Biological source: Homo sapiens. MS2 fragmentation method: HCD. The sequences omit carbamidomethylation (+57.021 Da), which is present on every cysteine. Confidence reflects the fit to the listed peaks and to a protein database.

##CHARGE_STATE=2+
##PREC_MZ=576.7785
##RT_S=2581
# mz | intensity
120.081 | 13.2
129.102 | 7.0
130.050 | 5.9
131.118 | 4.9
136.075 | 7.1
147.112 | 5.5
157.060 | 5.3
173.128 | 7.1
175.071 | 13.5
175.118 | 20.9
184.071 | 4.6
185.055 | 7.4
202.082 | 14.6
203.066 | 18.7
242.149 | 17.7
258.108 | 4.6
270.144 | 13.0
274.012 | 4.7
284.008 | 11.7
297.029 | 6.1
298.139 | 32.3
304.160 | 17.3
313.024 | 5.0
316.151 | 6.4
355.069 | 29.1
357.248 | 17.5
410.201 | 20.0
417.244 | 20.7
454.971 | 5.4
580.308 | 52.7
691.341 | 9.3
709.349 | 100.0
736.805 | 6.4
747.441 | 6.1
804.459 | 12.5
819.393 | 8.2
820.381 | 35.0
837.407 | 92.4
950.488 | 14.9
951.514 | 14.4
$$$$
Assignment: DSLQEYLER, high, 99%
Elemental formula: C49H77N13O19
Matched intensity: 71%
From protein: Thioredoxin domain-containing protein 3 (NME8, Q8N427)
Protein positions: 272-280
Organism: Homo sapiens
Ions assigned: 136.075 (imm(Y)), 175.071 (a2), 175.118 (y1), 185.055 (b2-H2O), 203.066 (b2), 242.149 (internal LQ), 258.108 (internal QE), 298.139 (b3-H2O), 304.160 (y2), 316.151 (b3), 410.201 (y6-H2O²⁺), 417.244 (y3), 580.308 (y4), 691.341 (y5-H2O), 709.349 (y5), 819.393 (y6-H2O), 820.381 (y6-NH3), 837.407 (y6), 950.488 (y7)